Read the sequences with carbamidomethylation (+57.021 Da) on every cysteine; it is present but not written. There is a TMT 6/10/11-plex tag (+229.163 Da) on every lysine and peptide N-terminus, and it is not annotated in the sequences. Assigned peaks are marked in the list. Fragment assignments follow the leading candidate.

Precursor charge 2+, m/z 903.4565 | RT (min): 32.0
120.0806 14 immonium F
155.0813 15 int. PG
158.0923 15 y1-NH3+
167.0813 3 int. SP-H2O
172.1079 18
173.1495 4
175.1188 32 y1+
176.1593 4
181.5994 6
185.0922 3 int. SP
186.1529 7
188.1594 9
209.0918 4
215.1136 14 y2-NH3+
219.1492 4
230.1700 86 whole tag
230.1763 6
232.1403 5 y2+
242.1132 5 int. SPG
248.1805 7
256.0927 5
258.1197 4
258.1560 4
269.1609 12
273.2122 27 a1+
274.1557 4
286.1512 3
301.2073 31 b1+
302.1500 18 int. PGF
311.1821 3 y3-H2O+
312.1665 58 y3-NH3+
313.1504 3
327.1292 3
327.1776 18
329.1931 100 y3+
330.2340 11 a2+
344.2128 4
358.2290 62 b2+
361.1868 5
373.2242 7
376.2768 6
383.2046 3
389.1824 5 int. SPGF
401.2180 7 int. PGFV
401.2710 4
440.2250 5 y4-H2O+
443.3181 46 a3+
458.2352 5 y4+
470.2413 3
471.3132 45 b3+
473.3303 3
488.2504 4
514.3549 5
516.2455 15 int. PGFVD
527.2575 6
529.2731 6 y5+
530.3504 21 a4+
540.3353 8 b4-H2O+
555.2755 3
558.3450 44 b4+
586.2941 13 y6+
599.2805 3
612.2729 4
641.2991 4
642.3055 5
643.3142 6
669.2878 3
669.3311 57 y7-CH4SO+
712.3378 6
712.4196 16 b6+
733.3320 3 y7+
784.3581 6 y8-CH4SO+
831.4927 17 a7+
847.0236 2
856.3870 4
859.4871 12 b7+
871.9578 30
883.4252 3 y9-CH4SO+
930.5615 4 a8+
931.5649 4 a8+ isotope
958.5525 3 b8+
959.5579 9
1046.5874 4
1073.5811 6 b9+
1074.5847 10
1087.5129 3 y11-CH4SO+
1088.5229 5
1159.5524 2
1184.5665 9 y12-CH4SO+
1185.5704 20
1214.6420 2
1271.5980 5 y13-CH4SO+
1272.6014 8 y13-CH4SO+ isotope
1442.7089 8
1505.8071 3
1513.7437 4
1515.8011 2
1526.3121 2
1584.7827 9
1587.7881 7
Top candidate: AGLSPGFVDM[+15.9949]GAEPGR 0.99
PTMs: oxidation on M10
Monoisotopic mass: 1804.8981 Da
Precursor error: +0.2 ppm
Bonds covered: 14 of 15
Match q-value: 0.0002
Measured neutral mass: 1804.898 Da
Residues the ladder does not order: P5-G6

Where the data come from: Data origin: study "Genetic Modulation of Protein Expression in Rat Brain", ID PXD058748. Sample organism: Rattus norvegicus. Sample conditions: material: whole brain. Proteins were cut into peptides with trypsin. Setup: Orbitrap Fusion, HCD.